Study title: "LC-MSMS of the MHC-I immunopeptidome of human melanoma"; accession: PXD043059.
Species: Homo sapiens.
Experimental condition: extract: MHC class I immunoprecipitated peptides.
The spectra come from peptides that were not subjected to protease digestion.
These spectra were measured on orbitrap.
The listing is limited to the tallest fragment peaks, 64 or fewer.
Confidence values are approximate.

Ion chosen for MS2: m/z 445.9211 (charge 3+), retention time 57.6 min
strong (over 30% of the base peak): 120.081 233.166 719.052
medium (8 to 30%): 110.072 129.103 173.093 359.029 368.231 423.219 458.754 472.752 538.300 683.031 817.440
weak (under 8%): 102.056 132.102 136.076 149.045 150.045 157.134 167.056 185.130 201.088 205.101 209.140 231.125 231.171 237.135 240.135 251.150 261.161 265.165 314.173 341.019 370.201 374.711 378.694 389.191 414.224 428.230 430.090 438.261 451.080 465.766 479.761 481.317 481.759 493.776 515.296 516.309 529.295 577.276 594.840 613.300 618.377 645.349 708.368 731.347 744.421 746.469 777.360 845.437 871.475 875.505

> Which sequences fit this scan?
FLAEEKHLHVL
Assignment confidence: confident, 99%
Could also be: none in contention

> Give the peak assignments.
* 132.102 = y1
* 231.171 = y2
* 368.231 = y3
* 481.317 = y4
* 618.377 = y5
* 746.469 = y6
* 875.505 = y7
* 438.261 = y7²⁺
* 538.300 = y9²⁺
* 594.840 = y10²⁺
* 261.161 = b2
* 493.776 = y8-H2O²⁺
* 529.295 = y9-H2O²⁺
* 233.166 = a2
* 314.173 = LAE internal
* 516.309 = KHLH internal
* 102.056 = imm E
* 110.072 = imm H
* 120.081 = imm F

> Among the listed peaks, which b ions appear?
b2.

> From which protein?
Retinol dehydrogenase 11 (RDH11, Q8TC12), residues 114 to 124.

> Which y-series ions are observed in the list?
y1, y2, y3, y4, y5, y6, y7, y9 and y10.

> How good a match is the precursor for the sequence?
Compared with the calculated m/z (445.9188), the error amounts to +5.1 ppm.